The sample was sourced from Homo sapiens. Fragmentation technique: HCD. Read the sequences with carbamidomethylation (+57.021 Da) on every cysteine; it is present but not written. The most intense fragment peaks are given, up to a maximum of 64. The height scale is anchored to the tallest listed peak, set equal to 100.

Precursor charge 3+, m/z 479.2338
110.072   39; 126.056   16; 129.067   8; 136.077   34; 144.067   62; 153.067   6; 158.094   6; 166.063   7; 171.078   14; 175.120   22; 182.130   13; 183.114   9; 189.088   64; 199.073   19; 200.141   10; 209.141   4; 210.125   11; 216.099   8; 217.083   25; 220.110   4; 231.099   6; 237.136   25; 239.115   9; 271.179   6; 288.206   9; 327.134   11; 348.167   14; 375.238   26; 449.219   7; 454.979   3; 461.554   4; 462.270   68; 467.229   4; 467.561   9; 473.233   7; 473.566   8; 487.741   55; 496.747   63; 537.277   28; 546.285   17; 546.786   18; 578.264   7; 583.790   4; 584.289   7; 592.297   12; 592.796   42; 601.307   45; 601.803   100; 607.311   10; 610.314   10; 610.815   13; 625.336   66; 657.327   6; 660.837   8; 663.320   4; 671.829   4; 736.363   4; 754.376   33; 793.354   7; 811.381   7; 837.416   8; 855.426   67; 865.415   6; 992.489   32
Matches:
1. DTQVHTEYSSLR (99%)
Modified residues: none
Theoretical neutral mass: 1434.6739 Da
Precursor mass error: +3.9 ppm
Intensity explained: 75%
Source protein: 4-hydroxyphenylpyruvate dioxygenase (HPD, P32754)
Protein positions: 214-225
Precursor neutral mass: 1434.680 Da
Peak labels:
| m/z | ion |
|---|---|
| 175.120 | y1 +R |
| 288.206 | y2 +L |
| 375.238 | y3 +S |
| 462.270 | y4 +S |
| 625.336 | y5 +Y |
| 754.376 | y6 +E |
| 855.426 | y7 +T |
| 992.489 | y8 +H |
| 496.747 | y8++ |
| 546.285 | y9++ +V |
| 610.314 | y10++ +Q |
| 660.837 | y11++ +T |
| 217.083 | b2 +DT |
| 158.094 | y1-NH3 |
| 271.179 | y2-NH3 |
| 736.363 | y6-H2O |
| 837.416 | y7-H2O |
| 487.741 | y8-H2O++ |
| 537.277 | y9-H2O++ |
| 601.307 | y10-H2O++ |
| 601.803 | y10-NH3++ |
| 199.073 | b2-H2O |
| 327.134 | b3-H2O |
| 793.354 | b7-H2O |
| 189.088 | a2 |
| 473.233 | precursor-H2O+++ |
| 473.566 | precursor-NH3+++ |
| 209.141 | internal VH-CO |
| 231.099 | internal TE |
| 237.136 | internal VH |
| 239.115 | internal HT |
| 467.229 | internal VHTE |
| 110.072 | imm. H |
| 136.077 | imm. Y |
| 546.786 | y9++ M+1 |
| 610.815 | y10++ M+1 |